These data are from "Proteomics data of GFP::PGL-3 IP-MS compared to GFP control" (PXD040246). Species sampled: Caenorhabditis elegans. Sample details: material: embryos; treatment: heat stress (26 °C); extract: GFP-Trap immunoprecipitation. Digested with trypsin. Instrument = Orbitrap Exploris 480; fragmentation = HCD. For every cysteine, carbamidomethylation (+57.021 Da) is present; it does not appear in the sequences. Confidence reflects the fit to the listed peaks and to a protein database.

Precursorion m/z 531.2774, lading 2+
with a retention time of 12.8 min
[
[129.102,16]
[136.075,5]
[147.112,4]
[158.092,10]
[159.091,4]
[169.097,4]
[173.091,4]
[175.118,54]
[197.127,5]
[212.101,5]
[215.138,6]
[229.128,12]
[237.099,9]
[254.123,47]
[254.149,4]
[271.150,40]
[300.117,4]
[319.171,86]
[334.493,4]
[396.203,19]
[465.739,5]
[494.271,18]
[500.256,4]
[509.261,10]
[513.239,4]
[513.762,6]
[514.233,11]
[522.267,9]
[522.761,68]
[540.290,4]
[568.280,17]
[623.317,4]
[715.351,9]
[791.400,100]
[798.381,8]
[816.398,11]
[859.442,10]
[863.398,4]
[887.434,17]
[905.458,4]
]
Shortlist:
1. NRPAEFTAR (0.99)
Modified residues: none
Elemental formula: C45H72N16O14
Calculated monoisotopic mass: 1060.5414 Da
Matched intensity: 71%
Backbone bonds with an ion: 6 of 8
Protein: Vitellogenin-2 (vit-2, P05690)
Protein positions: 1017-1025
Species: Caenorhabditis elegans
Observed mass: 1060.540 Da
Annotation:
[
[129.102,16] "unassigned"
[136.075,5] "unassigned"
[147.112,4] "unassigned"
[158.092,10] "y1-17"
[159.091,4] "unassigned"
[169.097,4] "PA internal"
[173.091,4] "TA internal"
[175.118,54] "y1"
[197.127,5] "unassigned"
[212.101,5] "unassigned"
[215.138,6] "unassigned"
[229.128,12] "y2-17"
[237.099,9] "unassigned"
[254.123,47] "b2-17"
[254.149,4] "unassigned"
[271.150,40] "b2"
[300.117,4] "unassigned"
[319.171,86] "unassigned"
[334.493,4] "unassigned"
[396.203,19] "y7^2"
[465.739,5] "y8-17^2"
[494.271,18] "y4"
[500.256,4] "unassigned"
[509.261,10] "unassigned"
[513.239,4] "unassigned"
[513.762,6] "unassigned"
[514.233,11] "unassigned"
[522.267,9] "p-18^2"
[522.761,68] "p-17^2"
[540.290,4] "a5"
[568.280,17] "b5"
[623.317,4] "y5"
[715.351,9] "b6"
[791.400,100] "y7"
[798.381,8] "b7-18"
[816.398,11] "b7"
[859.442,10] "a8"
[863.398,4] "unassigned"
[887.434,17] "b8"
[905.458,4] "unassigned"
]